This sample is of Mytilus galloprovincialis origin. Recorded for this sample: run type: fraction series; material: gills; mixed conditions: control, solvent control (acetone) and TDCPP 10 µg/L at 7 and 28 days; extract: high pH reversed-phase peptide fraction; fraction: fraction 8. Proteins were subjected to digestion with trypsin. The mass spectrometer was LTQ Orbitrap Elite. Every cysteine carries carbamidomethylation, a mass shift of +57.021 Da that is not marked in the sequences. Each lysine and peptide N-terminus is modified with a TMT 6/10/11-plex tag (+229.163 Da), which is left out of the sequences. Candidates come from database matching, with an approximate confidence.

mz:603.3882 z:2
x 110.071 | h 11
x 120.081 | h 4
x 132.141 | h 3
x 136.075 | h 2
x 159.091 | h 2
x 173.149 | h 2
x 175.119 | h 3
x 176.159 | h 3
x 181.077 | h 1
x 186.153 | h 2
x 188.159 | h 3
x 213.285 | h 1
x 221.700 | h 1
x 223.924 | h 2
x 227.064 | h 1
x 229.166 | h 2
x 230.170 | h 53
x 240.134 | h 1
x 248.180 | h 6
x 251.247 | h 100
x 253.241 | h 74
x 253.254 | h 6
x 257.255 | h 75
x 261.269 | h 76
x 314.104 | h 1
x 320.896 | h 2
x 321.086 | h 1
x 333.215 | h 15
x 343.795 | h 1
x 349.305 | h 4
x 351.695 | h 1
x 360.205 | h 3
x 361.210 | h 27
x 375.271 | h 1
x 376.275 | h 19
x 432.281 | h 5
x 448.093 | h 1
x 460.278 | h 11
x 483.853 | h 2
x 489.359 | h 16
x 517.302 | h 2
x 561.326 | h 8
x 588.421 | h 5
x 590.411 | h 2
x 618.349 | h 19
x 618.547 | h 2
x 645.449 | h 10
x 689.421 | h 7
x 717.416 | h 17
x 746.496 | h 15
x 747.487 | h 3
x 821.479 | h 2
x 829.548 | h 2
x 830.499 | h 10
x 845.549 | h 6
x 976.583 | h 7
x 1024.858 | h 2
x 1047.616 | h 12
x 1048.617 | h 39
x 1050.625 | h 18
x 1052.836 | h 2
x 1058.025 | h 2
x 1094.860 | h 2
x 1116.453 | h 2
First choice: MVTGVLK (firm, 98%)
Molecular formula: C49[13C]8H102N10[15N]2O13S | Calculated monoisotopic mass: 1204.7619 Da | Matched intensity: 31% | Cleavages seen: 6 of 6 | Stretches of unproven order: none
What each peak is: 376.28: y(1) +K; 489.36: y(2) +L; 645.45: y(4) +GV; 746.50: y(5) +T; 361.21: b(1) +M; 460.28: b(2) +V; 561.33: b(3) +T; 618.35: b(4) +G; 717.42: b(5) +V; 830.50: b(6) +L; 333.22: a(1); 432.28: a(2); 689.42: a(5); 230.17: cleaved tag